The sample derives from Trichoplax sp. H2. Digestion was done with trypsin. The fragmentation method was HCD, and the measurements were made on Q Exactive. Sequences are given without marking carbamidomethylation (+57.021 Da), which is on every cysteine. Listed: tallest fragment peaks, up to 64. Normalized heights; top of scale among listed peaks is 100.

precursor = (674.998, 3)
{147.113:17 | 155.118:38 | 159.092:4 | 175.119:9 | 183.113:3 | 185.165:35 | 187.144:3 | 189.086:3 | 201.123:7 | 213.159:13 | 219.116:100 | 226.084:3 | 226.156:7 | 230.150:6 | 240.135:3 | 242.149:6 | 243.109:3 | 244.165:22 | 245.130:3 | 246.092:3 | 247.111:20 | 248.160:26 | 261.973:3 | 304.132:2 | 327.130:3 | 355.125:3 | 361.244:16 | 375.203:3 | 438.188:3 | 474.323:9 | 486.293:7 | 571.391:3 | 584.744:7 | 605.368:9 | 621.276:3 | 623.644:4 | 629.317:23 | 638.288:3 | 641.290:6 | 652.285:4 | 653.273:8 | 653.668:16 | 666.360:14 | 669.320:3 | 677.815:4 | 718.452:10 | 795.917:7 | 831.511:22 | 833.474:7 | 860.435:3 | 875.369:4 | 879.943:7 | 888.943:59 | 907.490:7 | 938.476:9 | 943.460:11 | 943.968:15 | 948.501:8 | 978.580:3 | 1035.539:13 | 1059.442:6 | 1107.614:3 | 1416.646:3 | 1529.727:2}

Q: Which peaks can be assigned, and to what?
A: y1 at 147.113, y2 at 248.160, y3 at 361.244, y4 at 474.323, y5 at 605.368, y6 at 718.452, y7 at 833.474, y8 at 948.501, y9 at 1035.539, y14++ at 795.917, y15++ at 860.435, y16++ at 888.943, y17++ at 938.476, b2 at 247.111, b3 at 304.132, b8 at 875.369, b8++ at 438.188, b12++ at 653.273, y2-H2O at 230.150, y16-H2O++ at 879.943, b2-CH4SO at 183.113, b3-CH4SO at 240.135, a2 at 219.116, precursor-CH4SO+++ at 653.668, precursor-NH3+++ at 669.320, int(LS) at 201.123, int(IM) at 245.130

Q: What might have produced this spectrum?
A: M[+15.9949]VGEGRDNLSDDIMLLTK (confidence 0.99)

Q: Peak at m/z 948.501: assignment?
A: The ion y8 accounts for m/z 948.501: the last 8 residues (DDIMLLTK), charge 1+.

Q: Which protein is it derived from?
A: Dyp-type peroxidase (TRIADDRAFT_20245, B3RLX2, Trichoplax adhaerens), residues 262 to 279.